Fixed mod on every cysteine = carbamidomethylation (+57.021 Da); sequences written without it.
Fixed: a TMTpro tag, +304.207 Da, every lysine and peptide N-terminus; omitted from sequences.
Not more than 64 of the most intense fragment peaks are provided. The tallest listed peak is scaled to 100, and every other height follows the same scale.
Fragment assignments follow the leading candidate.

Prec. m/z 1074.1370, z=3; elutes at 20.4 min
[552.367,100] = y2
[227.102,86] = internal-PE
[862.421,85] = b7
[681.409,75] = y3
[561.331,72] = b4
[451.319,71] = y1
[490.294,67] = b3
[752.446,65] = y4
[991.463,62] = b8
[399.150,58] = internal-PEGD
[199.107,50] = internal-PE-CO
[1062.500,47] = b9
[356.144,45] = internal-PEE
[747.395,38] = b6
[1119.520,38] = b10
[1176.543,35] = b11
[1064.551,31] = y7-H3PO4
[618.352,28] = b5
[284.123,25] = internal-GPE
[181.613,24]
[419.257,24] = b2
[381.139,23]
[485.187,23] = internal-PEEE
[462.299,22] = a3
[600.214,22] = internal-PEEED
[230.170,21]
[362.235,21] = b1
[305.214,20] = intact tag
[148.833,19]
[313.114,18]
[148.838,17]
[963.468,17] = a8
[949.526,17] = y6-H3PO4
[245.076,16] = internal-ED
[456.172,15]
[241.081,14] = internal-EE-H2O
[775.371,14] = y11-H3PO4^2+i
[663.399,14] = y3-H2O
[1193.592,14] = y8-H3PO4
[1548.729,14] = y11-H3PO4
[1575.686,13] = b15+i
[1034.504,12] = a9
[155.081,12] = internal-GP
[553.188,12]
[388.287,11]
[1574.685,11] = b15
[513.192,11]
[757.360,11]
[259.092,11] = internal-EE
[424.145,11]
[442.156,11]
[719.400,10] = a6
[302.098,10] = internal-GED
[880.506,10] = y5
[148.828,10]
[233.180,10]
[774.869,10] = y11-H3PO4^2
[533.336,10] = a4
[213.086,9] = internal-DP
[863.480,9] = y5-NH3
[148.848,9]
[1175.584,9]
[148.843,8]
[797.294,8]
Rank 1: GGAAGEDEAGGPEGDPEEEDS(ph)QAETK
Assignment confidence: confident, 99%
Modifications: phosphorylation on S21
Precursor error: +0.9 ppm
Source protein: Transforming acidic coiled-coil-containing protein 1 (TACC1, O75410)
Residues: 24-49
Protein's organism: Homo sapiens
Neutral mass: 3219.389 Da
Stretches of unproven order: P12-D15, P16-S21

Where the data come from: Sample origin: Homo sapiens. The sample: strain: RPE1; material: cells; tmt mix: wild type and Cdh1 mutant, barasertib and untreated. enzyme=trypsin. Run on Orbitrap Eclipse, fragmented with HCD.